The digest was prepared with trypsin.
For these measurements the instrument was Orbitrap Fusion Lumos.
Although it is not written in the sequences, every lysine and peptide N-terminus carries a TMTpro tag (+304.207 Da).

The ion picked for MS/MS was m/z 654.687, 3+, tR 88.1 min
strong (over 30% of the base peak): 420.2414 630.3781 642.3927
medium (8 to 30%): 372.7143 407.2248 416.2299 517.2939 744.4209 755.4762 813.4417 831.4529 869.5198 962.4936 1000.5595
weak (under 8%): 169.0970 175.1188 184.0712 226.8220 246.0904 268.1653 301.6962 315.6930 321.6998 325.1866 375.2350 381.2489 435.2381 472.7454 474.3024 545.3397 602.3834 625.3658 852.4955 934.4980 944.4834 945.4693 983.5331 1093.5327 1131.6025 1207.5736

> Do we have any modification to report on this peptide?
No reportable modification.

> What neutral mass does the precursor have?
Evaluating 3 × (m/z − 1.00728) gives 1961.039 Da.

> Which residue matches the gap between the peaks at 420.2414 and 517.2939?
With a residue mass of 97.0528, proline (P) matches the gap of 97.0525.

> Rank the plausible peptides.
#1 DPLNSMMNIPAVLSR: 99%

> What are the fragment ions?
internal PA 169.0970
y1 175.1188
internal MN 246.0904
internal PAV 268.1653
y6^2 321.6998
internal PLN 325.1866
y3 375.2350
internal IPAV 381.2489
b1 420.2414
y4 474.3024
b2 517.2939
y5 545.3397
a3 602.3834
y6-NH3 625.3658
b3 630.3781
y6 642.3927
b4 744.4209
y7 755.4762
b5-H2O 813.4417
b5 831.4529
y8-NH3 852.4955
y8 869.5198
a6 934.4980
b6-H2O 944.4834
b6-NH3 945.4693
b6 962.4936
y9-NH3 983.5331
y9 1000.5595
b7 1093.5327
y10 1131.6025
b8 1207.5736

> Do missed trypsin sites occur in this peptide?
None.

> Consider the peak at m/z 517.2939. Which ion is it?
m/z 517.2939, ion b2, the first 2 residues (DP), charge 1+.